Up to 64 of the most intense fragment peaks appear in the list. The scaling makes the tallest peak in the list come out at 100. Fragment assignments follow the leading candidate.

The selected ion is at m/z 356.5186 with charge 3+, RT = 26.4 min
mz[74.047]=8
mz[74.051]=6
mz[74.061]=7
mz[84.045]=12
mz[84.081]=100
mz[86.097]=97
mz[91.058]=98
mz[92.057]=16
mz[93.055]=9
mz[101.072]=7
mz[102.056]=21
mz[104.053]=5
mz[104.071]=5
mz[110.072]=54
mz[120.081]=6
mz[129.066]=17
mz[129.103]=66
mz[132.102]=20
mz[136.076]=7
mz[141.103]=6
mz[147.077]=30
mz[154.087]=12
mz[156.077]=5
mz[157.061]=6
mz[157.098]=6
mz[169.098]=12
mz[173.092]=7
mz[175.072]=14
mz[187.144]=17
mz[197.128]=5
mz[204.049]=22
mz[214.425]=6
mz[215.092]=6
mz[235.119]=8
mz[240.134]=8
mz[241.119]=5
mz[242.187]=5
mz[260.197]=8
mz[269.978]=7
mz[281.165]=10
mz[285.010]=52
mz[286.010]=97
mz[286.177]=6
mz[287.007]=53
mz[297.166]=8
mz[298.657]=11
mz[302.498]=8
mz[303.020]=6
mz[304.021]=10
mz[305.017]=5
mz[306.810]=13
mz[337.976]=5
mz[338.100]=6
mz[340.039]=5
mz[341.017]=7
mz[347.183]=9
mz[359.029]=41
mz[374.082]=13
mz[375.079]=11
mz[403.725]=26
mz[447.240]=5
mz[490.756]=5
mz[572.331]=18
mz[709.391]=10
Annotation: 132.102 y1, 572.331 y4, 709.391 y5, 403.725 y6++, 447.240 y7++, 490.756 y8++, 175.072 b2, 157.061 b2-H2O, 147.077 a2, 86.097 imm. L/I, 110.072 imm. H, 120.081 imm. F
First choice: SSSPHFRHL, confident
Mods: none; Precursor mass error: +2.9 ppm; Share of listed intensity explained: 24%; Backbone bonds with an ion: 6 of 8; Protein: Ribonuclease 3 (DROSHA, Q9NRR4); Location: 199-207; Taxon: Homo sapiens; Neutral mass: 1066.534 Da; Residues the ladder does not order: F6-H8

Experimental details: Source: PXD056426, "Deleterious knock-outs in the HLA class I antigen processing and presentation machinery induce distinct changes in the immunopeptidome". Sample origin: Homo sapiens. Experimental condition: strain: HAP1; material: cultured cells; extract: HLA class I immunopeptides (W6/32 immunoprecipitation). Digestion enzyme: none used. Acquisition details: instrument Q Exactive HF, fragmentation HCD.